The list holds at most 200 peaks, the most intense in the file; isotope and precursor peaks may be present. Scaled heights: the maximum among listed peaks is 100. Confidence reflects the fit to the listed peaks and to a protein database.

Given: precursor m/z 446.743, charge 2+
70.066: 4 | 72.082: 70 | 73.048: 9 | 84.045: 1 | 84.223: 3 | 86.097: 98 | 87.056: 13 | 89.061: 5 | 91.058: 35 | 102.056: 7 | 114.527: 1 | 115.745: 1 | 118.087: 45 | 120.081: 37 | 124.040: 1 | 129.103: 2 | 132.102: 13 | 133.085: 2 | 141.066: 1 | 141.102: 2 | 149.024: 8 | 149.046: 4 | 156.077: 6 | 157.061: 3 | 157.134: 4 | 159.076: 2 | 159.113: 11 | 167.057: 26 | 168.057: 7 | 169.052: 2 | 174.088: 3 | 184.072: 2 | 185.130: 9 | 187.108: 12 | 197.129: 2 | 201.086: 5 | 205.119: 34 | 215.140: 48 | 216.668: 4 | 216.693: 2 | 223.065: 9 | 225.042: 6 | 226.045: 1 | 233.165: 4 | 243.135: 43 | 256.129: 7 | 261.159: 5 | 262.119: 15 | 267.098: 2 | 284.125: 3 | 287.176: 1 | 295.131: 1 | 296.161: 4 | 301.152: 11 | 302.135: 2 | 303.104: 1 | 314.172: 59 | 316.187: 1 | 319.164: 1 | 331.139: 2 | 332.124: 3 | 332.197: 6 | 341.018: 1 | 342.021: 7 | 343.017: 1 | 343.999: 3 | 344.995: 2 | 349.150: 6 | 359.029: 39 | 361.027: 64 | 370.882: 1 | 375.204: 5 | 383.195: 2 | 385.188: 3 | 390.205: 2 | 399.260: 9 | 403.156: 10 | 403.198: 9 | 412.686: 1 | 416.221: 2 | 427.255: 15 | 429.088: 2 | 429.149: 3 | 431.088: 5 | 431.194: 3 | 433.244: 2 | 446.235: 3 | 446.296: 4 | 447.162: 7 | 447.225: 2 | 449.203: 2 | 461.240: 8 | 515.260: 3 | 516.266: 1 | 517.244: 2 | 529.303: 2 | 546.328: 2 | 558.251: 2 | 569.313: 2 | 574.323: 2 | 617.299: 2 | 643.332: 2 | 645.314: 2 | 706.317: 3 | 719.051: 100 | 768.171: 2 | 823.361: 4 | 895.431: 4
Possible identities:
- LEALFNSV | 99%
Modified residues: none
Formula: C41H65N9O13
Calculated mass: 891.4702 Da
Share of listed intensity explained: 54%
Protein match: WW domain-containing transcription regulator protein 1 (WWTR1, Q9GZV5)
Protein positions: 28-35
Organism: Homo sapiens
Neutral mass: 891.471 Da
What each peak is: 72.082 is imm(V), 84.045 is imm(E-H2O), 86.097 is imm(L/I), 87.056 is imm(N), 102.056 is imm(E), 118.087 is y1, 120.081 is imm(F), 157.134 is int. AL-CO, 185.130 is int. AL, 187.108 is y2-H2O, 201.086 is int. EA, 205.119 is y2, 215.140 is a2, 233.165 is int. LF-CO, 243.135 is b2, 261.159 is int. LF, 262.119 is int. FN, 296.161 is b3-H2O, 301.152 is y3-H2O, 302.135 is y3-NH3, 314.172 is b3, 319.164 is y3, 331.139 is int. FNS-H2O, 332.197 is int. ALF, 349.150 is int. FNS, 375.204 is int. LFN, 399.260 is a4, 427.255 is b4, 449.203 is y4-NH3, 461.240 is int. EALF, 546.328 is a5, 574.323 is b5

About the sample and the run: Material from Homo sapiens was analysed. The sample: extract: MHC class I immunoprecipitated peptides. The peptides went into the measurement without being digested by a protease. The mass spectrometer used for acquisition was orbitrap.